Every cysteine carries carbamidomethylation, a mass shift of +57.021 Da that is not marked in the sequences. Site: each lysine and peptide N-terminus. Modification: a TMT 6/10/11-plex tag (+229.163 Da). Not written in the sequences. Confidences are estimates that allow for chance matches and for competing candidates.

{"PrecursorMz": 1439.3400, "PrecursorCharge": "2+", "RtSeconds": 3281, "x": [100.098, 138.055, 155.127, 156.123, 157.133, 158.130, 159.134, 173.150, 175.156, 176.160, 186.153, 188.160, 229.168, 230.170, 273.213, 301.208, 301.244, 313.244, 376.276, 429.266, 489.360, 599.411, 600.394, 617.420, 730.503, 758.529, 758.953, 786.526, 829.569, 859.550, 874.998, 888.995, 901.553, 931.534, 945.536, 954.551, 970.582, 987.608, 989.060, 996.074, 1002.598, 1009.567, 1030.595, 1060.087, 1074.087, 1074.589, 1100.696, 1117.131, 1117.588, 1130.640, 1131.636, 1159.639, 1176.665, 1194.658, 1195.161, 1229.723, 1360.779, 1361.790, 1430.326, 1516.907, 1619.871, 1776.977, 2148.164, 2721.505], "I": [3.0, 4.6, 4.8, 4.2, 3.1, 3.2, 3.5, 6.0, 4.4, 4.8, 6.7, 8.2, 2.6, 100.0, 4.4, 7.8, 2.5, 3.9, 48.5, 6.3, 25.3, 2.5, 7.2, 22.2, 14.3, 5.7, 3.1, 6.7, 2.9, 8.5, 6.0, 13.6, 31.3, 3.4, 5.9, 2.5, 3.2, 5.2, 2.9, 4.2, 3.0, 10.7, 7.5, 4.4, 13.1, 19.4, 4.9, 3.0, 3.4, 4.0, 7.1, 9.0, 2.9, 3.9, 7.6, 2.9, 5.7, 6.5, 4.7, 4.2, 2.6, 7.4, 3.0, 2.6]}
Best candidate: AQKDEEKMEIQEIQLK with an M+1 precursor (prob. 90%)
PTMs: only the fixed ones
Calculated mass: 2875.6500 Da
Intensity explained: 80%
Cleavages seen: 15 of 15
Observed mass: 2876.665 Da (M+1 peak)
Marked peaks:
| m/z | ion |
|---|---|
| 230.17 | tag ion |
| 376.28 | y1 |
| 901.55 | b4 |
| 489.36 | y2 |
| 617.42 | y3 |
| 1074.59 | b12(2+) 13C |
| 730.50 | y4 |
| 889.00 | b9(2+) |
| 1074.09 | b12(2+) |
| 1009.57 | b11(2+) |
| 1159.64 | b6 |
| 859.55 | y5 |
| 301.21 | b1 |
| 1195.16 | b14(2+) 13C |
| 1030.60 | b5 |
| 1776.98 | b9 |
| 600.39 | y3-NH3 |
| 1131.64 | a6 |
| 786.53 | b3 |
| 1361.79 | y9 13C |
| 429.27 | b2 |
| 945.54 | b10(2+) |
| 758.53 | a3 |
| 1360.78 | y9 |
| 987.61 | y6 |
| 1100.70 | y7 |
| 1430.33 | precursor-NH3(2+) |
| 273.21 | a1 |
| 1516.91 | b7 |
| 1130.64 | b13(2+) |
| 1194.66 | b14(2+) |
| 970.58 | y6-NH3 |
| 1002.60 | a5 |
| 1229.72 | y8 |
| 599.41 | y3-H2O |

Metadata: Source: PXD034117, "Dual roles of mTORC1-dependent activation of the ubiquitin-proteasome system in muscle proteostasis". Sample source (organism): Mus musculus. The sample: material: skeletal muscle. The digest was prepared with trypsin. Mass spectrometer: Q Exactive HF.